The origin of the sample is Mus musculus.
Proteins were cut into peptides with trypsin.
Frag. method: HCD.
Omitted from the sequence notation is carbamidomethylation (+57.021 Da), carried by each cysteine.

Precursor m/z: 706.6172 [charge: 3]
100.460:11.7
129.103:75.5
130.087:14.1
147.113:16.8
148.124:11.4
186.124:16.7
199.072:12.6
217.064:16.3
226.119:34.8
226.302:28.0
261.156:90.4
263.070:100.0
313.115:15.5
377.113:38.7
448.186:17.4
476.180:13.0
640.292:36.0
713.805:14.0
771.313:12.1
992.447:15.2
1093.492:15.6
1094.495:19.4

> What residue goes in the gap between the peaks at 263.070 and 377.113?
The separation is 114.043, consistent with asparagine (N) at residue mass 114.043.

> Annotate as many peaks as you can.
[(147.113, "y1 +K"), (261.156, "y2 +N"), (640.292, "y5 +TYD"), (992.447, "y8 +SHQ"), (1093.492, "y9 +T"), (713.805, "y12²⁺ +GM(+15.99)E"), (771.313, "y13²⁺ +D"), (263.070, "b2 +M(+15.99)D"), (377.113, "b3 +N"), (476.180, "b4 +V"), (129.103, "y1-H2O"), (130.087, "y1-NH3"), (199.072, "b2-CH4SO"), (313.115, "b3-CH4SO"), (448.186, "a4"), (1094.495, "y9 iso1")]

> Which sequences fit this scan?
M(+15.99)DNVTDGM(+15.99)ETSHQTYDNK
Certainty: 0.99

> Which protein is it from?
Collectin-12 (Colec12, Q8K4Q8), residues 65 to 82.